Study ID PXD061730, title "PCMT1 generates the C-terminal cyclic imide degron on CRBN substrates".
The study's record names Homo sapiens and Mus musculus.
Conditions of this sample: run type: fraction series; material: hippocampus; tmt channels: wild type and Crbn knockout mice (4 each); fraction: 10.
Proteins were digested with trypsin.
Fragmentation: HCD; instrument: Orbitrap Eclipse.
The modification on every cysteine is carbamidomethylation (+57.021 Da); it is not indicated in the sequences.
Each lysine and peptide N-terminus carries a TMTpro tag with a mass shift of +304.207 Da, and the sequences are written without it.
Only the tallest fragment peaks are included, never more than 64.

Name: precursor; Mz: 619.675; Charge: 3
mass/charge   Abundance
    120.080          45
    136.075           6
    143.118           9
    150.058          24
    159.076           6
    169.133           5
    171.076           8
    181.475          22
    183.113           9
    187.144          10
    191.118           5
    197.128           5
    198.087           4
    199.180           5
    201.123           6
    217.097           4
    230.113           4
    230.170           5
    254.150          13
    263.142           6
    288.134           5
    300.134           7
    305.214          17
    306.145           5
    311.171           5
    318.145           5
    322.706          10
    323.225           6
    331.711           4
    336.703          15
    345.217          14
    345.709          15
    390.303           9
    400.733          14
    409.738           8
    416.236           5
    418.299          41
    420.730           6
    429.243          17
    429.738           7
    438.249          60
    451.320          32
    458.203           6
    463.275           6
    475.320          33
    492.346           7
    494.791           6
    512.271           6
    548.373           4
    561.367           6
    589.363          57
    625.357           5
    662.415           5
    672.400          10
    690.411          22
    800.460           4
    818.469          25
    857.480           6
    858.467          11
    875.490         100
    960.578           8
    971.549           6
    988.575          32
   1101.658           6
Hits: {"LGNTQGIISAFSTIM": "confident, 99%"}
Modified residues: only the fixed ones | Elemental formula: C76[13C]7H138N18[15N]2O25S | Monoisotopic mass: 1856.0038 Da | Intensity explained: 58% | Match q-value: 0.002 | Protein match: ATP synthase peripheral stalk subunit OSCP, mitochondrial (Atp5po, Q9DB20) | Specificity: one end was not made by the enzyme | Residues the ladder does not order: S9-T13
Marked peaks:
150.058 y1
263.142 y2
418.299 b1
475.320 b2
589.363 b3
690.411 b4
818.469 b5
875.490 b6
988.575 b7
1101.658 b8
672.400 b4-H2O
800.460 b5-H2O
857.480 b6-H2O
858.467 b6-NH3
971.549 b7-NH3
390.303 a1
561.367 a3
662.415 a4
960.578 a7
159.076 internal SA
183.113 internal IS-H2O
201.123 internal IS
230.113 internal TQ
288.134 internal SAF-H2O
306.145 internal SAF
120.080 immonium F
305.214 whole tag